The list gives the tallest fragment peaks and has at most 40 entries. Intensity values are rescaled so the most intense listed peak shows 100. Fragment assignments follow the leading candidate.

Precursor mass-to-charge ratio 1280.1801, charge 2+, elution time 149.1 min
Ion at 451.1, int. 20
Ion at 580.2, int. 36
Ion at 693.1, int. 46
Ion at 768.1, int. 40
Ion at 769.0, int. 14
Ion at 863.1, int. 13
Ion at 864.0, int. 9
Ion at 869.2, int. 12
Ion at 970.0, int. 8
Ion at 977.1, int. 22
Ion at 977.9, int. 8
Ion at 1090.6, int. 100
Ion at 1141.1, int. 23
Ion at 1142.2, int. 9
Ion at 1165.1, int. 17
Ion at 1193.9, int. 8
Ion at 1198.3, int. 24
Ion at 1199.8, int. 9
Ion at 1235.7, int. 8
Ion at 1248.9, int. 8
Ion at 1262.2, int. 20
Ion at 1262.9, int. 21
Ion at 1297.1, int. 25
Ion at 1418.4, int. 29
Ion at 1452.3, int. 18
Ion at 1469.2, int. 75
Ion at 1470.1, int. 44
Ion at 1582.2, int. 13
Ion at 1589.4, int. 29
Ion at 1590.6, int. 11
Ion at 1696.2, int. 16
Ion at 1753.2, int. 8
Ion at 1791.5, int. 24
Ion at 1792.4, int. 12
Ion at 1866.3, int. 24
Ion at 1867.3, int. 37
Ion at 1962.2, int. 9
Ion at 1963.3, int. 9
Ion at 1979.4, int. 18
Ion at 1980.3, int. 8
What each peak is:
y7	1090.6
b12	1469.2
y3	693.1
b12 isotope	1470.1
b4	768.1
y2	580.2
y11	1418.4
y13	1589.4
b9	1198.3
b8	1141.1
y1	451.1
b12-NH3	1452.3
b4 isotope	769.0
y5	863.1
b5	869.2
b8 isotope	1142.2
y5 isotope	864.0
Ranking:
* [+304.2071]-SFNDTTGNGVGDLNGIIEK[+304.2071], probability 0.99
Modifications: a TMTpro tag on the N-terminus and a TMTpro tag on K19 | Elemental formula: C98[13C]14H181N25[15N]4O38 | Matched intensity: 61% | Measured neutral mass: 2558.346 Da | Stretches of unproven order: S1-D4, G7-N8, V10-D12, L13-N14, G15-I16

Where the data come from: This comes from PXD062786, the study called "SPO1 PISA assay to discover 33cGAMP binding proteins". The sample material stems from Bacillus phage SPO1. Sample conditions: material: phage-infected cell lysate; extract: soluble protein after heat treatment (PISA); multiplexed conditions: buffer control, 3′3′-cGAMP 200 µM, 3′3′-cGG 200 µM; heat gradient 48–58 °C. Digestion: trypsin. Mass spectrometer: Orbitrap Eclipse. Fragmentation method: CID. Fragment masses are of low resolution, good to about 0.5 m/z.